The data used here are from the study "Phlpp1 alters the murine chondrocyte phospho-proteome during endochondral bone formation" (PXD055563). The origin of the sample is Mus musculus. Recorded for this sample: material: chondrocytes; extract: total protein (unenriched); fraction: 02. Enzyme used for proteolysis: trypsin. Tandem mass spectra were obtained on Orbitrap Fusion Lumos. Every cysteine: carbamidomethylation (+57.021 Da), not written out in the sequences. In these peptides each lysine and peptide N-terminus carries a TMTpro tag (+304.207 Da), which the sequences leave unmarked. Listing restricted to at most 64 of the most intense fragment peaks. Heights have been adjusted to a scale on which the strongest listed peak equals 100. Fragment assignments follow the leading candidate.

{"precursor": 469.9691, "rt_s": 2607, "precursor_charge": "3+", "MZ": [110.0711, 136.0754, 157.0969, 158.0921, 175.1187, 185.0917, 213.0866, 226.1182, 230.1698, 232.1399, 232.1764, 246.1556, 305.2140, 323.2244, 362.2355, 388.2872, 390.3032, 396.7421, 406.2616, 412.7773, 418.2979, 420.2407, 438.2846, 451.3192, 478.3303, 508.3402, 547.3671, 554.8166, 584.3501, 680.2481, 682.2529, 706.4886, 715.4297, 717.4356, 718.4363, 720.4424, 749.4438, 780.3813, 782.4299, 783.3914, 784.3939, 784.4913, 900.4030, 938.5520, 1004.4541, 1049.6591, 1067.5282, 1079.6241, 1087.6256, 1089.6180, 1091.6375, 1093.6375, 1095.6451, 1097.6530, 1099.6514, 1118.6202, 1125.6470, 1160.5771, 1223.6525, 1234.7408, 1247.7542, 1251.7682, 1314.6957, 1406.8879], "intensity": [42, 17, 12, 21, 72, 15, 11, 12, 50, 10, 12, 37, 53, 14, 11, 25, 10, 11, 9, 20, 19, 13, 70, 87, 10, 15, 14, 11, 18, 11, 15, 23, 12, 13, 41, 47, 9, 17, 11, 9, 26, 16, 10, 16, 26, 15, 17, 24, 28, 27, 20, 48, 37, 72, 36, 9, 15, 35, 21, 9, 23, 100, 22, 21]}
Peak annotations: y1 +R at 175.1187, y2 +A at 246.1556, y5 +PQL at 584.3501, b2^2 +SK at 412.7773, b4 +PQ at 1049.6591, y1-NH3 at 158.0921, tag ion at 305.2140
Possible peptides:
1. SKPQLAR	very likely
Monoisotopic mass: 1406.8855 Da
Precursor error: -0.0 ppm
Cleavages seen: 4 of 6
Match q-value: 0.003
Measured neutral mass: 1406.885 Da
Residues the ladder does not order: S1-K2, P3-Q4